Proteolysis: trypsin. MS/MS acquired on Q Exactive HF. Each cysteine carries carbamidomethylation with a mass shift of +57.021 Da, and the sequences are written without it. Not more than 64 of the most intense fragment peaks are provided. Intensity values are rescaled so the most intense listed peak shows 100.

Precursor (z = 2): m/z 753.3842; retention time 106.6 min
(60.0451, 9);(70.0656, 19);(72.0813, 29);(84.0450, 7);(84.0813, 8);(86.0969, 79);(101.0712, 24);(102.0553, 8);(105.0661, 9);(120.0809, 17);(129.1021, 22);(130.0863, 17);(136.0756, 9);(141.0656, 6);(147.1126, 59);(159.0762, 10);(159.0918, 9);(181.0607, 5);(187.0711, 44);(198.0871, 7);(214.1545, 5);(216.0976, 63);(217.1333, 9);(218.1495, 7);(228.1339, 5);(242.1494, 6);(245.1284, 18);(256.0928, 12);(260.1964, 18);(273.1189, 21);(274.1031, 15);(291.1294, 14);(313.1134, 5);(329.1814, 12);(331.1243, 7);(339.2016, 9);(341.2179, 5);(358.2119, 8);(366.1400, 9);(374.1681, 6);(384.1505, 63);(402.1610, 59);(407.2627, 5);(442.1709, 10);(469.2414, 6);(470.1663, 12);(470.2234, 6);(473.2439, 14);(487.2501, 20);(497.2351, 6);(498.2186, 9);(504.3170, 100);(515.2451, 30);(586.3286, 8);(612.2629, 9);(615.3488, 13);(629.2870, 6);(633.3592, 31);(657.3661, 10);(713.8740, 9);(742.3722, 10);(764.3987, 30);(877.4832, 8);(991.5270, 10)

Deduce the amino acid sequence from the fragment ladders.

From precursor m/z 753.3842 and charge 2+, the neutral mass comes to 1504.754 Da.

y ladder, read from the C-terminal end, beginning with water plus a proton (19.018):
y1 147.1126: +128.0948 = K
y2 260.1964: +113.0838 = L/I
y3 407.2627: +147.0663 = F
y4 504.3170: +97.0543 = P
y5 633.3592: +129.0422 = E
y6 764.3987: +131.0395 = M
y7 877.4832: +113.0845 = L/I
y8 991.5270: +114.0438 = N
Spacing between the final y ion and MH+: 514.23 = a stretch that the mass alone does not identify

From the N-terminus, the b series, with one proton (1.007) as its origin:
b? 187.0711: +186.0638 = maybe W, or A + D, or E + G; order not shown
b? 274.1031: +87.0320 = S
b? 402.1610: +128.0579 = Q
b? 515.2451: +113.0841 = L/I
b? 629.2870: +114.0419 = N
b? 742.3722: +113.0852 = L/I

Partial sequence: <gap 186.0638>SQLNLMEPFLK. L = Leu or Ile.

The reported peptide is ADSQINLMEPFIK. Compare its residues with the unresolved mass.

186.0638 = AD (calculated 186.064)
Calculated mass 1504.760 Da; observed 1504.754 Da.

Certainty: 99%
Identified fragments:
  60.0451 imm. S
  70.0656 imm. P
  84.0450 imm. E-H2O
  84.0813 imm. K-NH3
  86.0969 imm. L/I
  101.0712 imm. Q
  102.0553 imm. E
  120.0809 imm. F
  129.1021 y1-H2O
  130.0863 y1-NH3
  147.1126 y1
  159.0762 a2
  187.0711 b2
  198.0871 internal-SQ-H2O
  214.1545 internal-QI-CO
  216.0976 internal-SQ
  217.1333 internal-PF-CO
  228.1339 internal-IN
  242.1494 internal-QI
  245.1284 internal-PF
  256.0928 b3-H2O
  260.1964 y2
  274.1031 b3
  313.1134 internal-DSQ-H2O
  329.1814 internal-SQI
  331.1243 internal-DSQ
  341.2179 internal-INL
  358.2119 internal-PFI
  374.1681 a4
  384.1505 b4-H2O
  402.1610 b4
  407.2627 y3
  487.2501 a5
  497.2351 b5-H2O
  498.2186 b5-NH3
  504.3170 y4
  515.2451 b5
  612.2629 b6-NH3
  615.3488 y5-H2O
  629.2870 b6
  633.3592 y5
  742.3722 b7
  764.3987 y6
  877.4832 y7
  991.5270 y8